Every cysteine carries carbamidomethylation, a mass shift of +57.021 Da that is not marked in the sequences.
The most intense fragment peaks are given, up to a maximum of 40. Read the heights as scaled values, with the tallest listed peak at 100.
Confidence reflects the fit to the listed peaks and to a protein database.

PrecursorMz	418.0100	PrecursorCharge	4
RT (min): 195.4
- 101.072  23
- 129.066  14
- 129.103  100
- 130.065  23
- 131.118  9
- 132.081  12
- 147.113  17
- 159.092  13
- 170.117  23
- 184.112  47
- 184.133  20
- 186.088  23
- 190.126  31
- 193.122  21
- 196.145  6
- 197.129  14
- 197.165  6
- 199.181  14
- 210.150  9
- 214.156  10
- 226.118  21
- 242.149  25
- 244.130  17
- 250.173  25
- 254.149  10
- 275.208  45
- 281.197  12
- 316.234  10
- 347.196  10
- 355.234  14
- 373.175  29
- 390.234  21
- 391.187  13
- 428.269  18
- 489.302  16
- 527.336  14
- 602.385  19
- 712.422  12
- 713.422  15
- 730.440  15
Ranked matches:
#1 KLWVGQLLQLVDKK at M+1 (fairly high)
Monoisotopic mass: 1667.0134 Da
Share of listed intensity explained: 43%
Cleavages seen: 9 of 13
Protein match: [F-actin]-monooxygenase MICAL1 (MICAL1, Q8TDZ2)
Observed mass: 1668.011 Da (M+1 peak)
Peak labels: 101.072 Imm-Q, 129.103 y1-H2O, 147.113 y1, 159.092 Imm-W, 275.208 y2, 355.234 internal-QLL, 390.234 y3, 428.269 b3, 489.302 y4, 527.336 b4, 602.385 y5, 712.422 b6, 713.422 y6-NH3, 730.440 y6

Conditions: This sample is of Homo sapiens origin. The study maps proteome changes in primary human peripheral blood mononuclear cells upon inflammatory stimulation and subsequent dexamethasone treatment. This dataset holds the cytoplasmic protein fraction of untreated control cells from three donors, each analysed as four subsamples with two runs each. Conditions of this sample: material: peripheral blood mononuclear cells; treatment: untreated control; extract: cytoplasmic proteins; method: LC-MS/MS, Q Exactive. Digestion: trypsin. Fragmentation mode: HCD.